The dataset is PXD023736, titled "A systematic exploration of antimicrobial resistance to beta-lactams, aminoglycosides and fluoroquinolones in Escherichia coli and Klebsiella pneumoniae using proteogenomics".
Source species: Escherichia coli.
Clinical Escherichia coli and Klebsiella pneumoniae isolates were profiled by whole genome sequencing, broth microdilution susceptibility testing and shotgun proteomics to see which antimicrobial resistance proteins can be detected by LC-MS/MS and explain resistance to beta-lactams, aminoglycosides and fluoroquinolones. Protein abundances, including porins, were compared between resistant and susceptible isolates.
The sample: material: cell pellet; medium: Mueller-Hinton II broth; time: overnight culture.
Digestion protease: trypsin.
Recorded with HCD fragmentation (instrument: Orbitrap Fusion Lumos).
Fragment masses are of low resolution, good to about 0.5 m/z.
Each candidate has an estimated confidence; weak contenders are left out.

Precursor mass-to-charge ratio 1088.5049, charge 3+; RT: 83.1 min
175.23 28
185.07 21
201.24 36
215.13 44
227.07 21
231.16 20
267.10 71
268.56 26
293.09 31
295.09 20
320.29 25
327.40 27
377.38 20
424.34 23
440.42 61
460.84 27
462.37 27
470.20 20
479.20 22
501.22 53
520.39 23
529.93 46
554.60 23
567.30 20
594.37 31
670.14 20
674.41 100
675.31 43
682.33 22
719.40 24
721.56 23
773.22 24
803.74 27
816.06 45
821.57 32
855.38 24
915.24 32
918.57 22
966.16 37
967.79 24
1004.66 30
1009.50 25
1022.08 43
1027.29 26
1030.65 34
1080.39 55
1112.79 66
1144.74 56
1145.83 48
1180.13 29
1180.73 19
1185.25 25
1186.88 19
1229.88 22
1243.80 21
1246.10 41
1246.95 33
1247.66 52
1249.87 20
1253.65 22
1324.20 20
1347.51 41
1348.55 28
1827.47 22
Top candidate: MYEFSDMAEVESTLEQLAN[Deamidated]REDGPFVVR (prob. 60%); alternatively MYEFSDMAEVESTLEQ[Deamidated]LANREDGPFVVR (prob. 20%); alternatively MYEFSDMAEVESTLEQLANREDGPFVVR isolated at M+1 (prob. 10%)
Species: Escherichia coli
Fragment assignments under the best match:
  175.23 y1
  267.10 a2
  295.09 b2
  424.34 b3
  520.39 y4
  674.41 y6
  675.31 y6 13C
  773.22 b6
  816.06 y14^2+
  918.57 y8
  1080.39 y19^2+
  1180.73 y21^2+
  1246.10 y22^2+
  1324.20 b23^2+
  1347.51 y24^2+